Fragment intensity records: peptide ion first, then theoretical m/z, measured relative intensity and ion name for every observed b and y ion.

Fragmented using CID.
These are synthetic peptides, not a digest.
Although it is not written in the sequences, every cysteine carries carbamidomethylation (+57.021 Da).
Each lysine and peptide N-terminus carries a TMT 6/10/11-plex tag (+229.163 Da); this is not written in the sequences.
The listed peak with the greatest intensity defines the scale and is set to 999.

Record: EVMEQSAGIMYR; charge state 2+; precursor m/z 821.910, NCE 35
338.182	43	y2
359.213	782	b1
458.281	796	b2
469.223	159	y3
582.307	72	y4
589.322	463	b3
593.273	507	y10^2+
639.328	275	y5
710.365	536	y6
718.364	854	b4
797.397	420	y7
846.423	478	b5
925.456	970	y8
933.455	275	b6
1004.492	261	b7
1054.499	594	y9
1061.513	796	b8
1174.598	666	b9
1185.539	999	y10
1284.608	898	y11
1305.638	333	b10
1468.701	217	b11

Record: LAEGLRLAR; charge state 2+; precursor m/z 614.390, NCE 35
175.119	50	y1
246.156	30	y2
314.716	110	y5^2+
343.254	320	b1
359.240	160	y3
407.748	30	y7^2+
414.291	240	b2
435.274	280	b6^2+
443.267	40	y8^2+
491.816	140	b7^2+
515.341	160	y4
527.335	969	b8^2+
543.334	999	b3
600.355	170	b4
628.425	20	y5
685.447	619	y6
713.440	100	b5
814.489	120	y7
869.541	140	b6
885.526	220	y8
982.625	50	b7
1053.662	609	b8

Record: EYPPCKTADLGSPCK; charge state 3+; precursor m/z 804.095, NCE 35
359.213	100	b1
376.276	70	y1
522.276	130	b2
536.306	70	y2
617.339	30	b6^2+
619.329	20	b3
633.359	160	y3
667.863	60	b7^2+
703.381	70	b8^2+
716.382	10	b4
720.391	60	y4
760.895	999	b9^2+
767.937	60	y10^2+
777.413	170	y5
817.437	60	b10^2+
845.947	90	b11^2+
847.952	20	y11^2+
876.412	20	b5
889.463	120	b12^2+
890.497	310	y6
896.479	70	y12^2+
945.005	390	y13^2+
1005.524	40	y7
1018.005	30	b14^2+
1026.536	140	y14^2+
1076.561	30	y8
1177.608	20	y9

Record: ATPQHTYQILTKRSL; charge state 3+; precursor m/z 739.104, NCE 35
301.207	150	b1
375.235	50	y3
382.716	75	b5^2+
402.255	200	b2
417.274	25	y5^2+
433.240	225	b6^2+
514.772	125	b7^2+
530.358	50	y7^2+
578.801	450	b8^2+
594.387	75	y8^2+
627.366	375	b4
635.343	200	b9^2+
675.919	125	y9^2+
691.885	75	b10^2+
726.443	200	y10^2+
732.493	150	y4
764.425	100	b5
794.972	250	y11^2+
833.541	200	y5
859.002	75	y12^2+
865.473	25	b6
907.528	999	y13^2+
921.038	50	b12^2+
946.625	200	y6
958.052	250	y14^2+
999.088	75	b13^2+
1042.604	50	b14^2+
1059.709	125	y7
1187.767	100	y8
1350.831	75	y9
1451.878	50	y10

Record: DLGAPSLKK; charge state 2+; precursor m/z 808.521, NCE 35
345.197	170	b1
376.276	90	y1
458.281	90	b2
515.303	450	b3
551.373	70	y6^2+
579.884	80	y7^2+
586.340	410	b4
620.887	130	b8^2+
636.426	999	y8^2+
683.393	20	b5
733.534	120	y2
770.425	30	b6
846.618	30	y3
883.509	50	b7
933.650	30	y4
1030.703	619	y5
1101.740	70	y6
1158.761	220	y7
1240.767	80	b8
1271.845	140	y8

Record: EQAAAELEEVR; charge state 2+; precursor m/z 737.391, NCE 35
274.187	719	y2
359.213	430	b1
403.230	270	y3
487.271	480	b2
532.273	70	y4
558.308	340	b3
629.346	400	b4
645.357	669	y5
700.383	390	b5
774.399	130	y6
829.425	979	b6
845.436	220	y7
916.473	320	y8
942.509	609	b7
987.511	300	y9
1071.552	509	b8
1115.569	340	y10
1200.595	999	b9
1299.663	230	b10

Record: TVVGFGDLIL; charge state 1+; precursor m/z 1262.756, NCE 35
430.286	210	b2
473.297	10	y4
529.355	380	b3
530.318	240	y5
586.376	230	b4
733.445	210	b5
734.408	320	y7
790.466	100	b6
833.477	30	y8
905.493	999	b7
932.545	10	y9
1018.577	619	b8
1131.661	509	b9

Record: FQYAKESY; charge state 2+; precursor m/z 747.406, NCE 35
377.239	380	b1
378.210	80	y4^2+
505.297	450	b2
548.831	340	b5^2+
559.290	10	y7^2+
613.353	999	b6^2+
656.869	500	b7^2+
668.361	400	b3
739.398	200	b4
755.414	260	y4
826.451	440	y5
989.514	500	y6
1096.656	20	b5
1117.573	440	y7